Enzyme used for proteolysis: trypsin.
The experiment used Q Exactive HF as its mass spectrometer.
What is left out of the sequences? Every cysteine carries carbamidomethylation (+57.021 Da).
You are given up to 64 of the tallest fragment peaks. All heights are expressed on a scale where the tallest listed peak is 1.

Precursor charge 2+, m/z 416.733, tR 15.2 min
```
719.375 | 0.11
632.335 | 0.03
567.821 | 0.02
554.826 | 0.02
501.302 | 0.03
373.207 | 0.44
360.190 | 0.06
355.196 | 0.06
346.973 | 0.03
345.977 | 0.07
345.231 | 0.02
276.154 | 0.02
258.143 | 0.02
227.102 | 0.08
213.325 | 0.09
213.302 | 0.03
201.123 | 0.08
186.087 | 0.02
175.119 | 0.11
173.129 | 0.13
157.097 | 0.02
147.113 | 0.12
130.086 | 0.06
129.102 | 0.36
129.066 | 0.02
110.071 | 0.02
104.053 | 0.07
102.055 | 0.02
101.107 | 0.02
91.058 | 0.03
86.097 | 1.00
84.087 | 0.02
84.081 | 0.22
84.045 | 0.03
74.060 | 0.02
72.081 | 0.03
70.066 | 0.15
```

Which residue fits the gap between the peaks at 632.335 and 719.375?
That is a gap of 87.040, so it matches serine (S) (residue mass 87.032).

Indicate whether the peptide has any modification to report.
Modifications to report: none.

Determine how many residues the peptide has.
7 residues long.

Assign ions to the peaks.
[(147.11, "y1"), (276.15, "y2"), (373.21, "y3"), (501.30, "y4"), (632.34, "y5"), (719.38, "y6"), (360.19, "y6 2+"), (201.12, "b2"), (129.10, "y1-H2O"), (130.09, "y1-NH3"), (258.14, "y2-H2O"), (355.20, "y3-H2O"), (173.13, "a2"), (227.10, "internal PE"), (70.07, "imm(P)"), (84.05, "imm(E-H2O)"), (84.08, "imm(K-NH3)"), (86.10, "imm(L/I)"), (101.11, "imm(K)"), (102.06, "imm(E)"), (104.05, "imm(M)")]

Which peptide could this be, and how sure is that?
LSMKPEK - 99%

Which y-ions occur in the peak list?
y1, y2, y3, y4, y5 and y6.

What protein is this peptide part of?
Actin-modulator (DPMN_121119, A0A9D4GPX7), residues 284 to 290; the same sequence is also encoded elsewhere (other genes: 3).